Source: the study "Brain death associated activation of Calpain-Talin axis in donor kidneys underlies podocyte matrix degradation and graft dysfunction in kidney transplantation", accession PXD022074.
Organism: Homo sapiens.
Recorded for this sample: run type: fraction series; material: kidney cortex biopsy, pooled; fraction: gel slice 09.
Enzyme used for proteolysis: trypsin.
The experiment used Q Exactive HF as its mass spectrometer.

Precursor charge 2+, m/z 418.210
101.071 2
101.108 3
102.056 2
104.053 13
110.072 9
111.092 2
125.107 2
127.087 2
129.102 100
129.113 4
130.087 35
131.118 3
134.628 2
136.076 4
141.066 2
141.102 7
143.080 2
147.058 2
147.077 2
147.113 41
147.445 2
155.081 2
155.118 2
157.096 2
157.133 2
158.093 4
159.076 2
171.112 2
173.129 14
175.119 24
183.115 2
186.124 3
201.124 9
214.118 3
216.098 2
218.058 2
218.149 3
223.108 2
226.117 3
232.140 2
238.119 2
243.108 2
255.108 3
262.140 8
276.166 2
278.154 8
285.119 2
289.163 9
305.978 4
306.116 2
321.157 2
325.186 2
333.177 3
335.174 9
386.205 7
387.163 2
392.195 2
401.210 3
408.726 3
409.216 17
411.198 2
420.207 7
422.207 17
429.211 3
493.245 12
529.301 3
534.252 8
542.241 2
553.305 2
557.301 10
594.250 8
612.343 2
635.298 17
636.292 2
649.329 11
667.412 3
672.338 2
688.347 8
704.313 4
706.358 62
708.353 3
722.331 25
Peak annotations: 147.113 is y1, 262.140 is y2, 333.177 is y3, 420.207 is y4, 534.252 is y5, 635.298 is y6, 722.331 is y7, 201.124 is b2, 129.102 is y1-H2O, 130.087 is y1-NH3, 183.115 is b2-H2O, 173.129 is a2, 101.108 is K immonium
Best candidate: LSTNSADK
Posterior probability: 0.99
Runners-up: n/a
Backbone bonds with an ion: 7 of 7
Taxon: Homo sapiens
Precursor neutral mass: 834.405 Da
Order not shown by the fragments: none